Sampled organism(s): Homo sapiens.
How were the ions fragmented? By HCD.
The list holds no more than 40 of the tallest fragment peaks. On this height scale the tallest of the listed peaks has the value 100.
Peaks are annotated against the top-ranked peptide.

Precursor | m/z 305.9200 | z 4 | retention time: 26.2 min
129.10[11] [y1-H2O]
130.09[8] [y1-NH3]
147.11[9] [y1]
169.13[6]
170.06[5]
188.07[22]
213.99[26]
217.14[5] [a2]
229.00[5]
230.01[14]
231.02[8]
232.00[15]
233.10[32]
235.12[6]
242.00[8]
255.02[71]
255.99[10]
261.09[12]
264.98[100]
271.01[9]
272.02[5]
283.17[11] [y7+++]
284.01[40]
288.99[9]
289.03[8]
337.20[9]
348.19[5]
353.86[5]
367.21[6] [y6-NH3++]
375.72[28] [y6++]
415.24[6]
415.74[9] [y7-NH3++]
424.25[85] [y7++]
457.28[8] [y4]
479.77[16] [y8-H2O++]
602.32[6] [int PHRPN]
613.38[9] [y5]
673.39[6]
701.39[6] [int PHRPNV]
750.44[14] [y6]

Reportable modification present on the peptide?
No, nothing to report.

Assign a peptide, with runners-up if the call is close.
IMEPHRPNVK - 99%